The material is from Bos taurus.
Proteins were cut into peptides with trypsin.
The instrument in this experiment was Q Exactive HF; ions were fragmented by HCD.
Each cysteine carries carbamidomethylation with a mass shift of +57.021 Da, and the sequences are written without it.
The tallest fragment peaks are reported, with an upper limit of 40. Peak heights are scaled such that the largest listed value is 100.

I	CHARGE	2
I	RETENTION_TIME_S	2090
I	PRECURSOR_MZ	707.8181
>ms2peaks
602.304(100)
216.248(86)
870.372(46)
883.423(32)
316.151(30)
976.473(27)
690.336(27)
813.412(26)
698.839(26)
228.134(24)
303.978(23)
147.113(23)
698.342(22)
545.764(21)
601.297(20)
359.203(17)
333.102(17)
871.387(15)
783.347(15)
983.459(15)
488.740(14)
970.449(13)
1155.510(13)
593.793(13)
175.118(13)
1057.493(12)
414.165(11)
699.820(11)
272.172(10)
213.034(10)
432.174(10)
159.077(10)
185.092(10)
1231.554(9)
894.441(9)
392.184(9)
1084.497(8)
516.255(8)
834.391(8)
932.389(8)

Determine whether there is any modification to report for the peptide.
Modifications to report: none.

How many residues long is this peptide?
13 residues.

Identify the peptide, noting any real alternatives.
TGTGDISTCYSPR 99%

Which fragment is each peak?
870.372 [y_7], 316.151 [DIS internal], 359.203 [y_3], 783.347 [y_6], 983.459 [y_8], 1155.510 [y_10], 175.118 [y_1], 414.165 [b_5-H2O], 272.172 [y_2], 432.174 [b_5], 159.077 [b_2]

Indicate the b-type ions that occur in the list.
b2 and b5.

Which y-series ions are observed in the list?
y1, y2, y3, y6, y7, y8 and y10.

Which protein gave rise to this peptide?
Rho guanine nucleotide exchange factor 12 (ARHGEF12, A0A3Q1MN47), residues 1317 to 1329 (not unique: other genes encoding it, 1).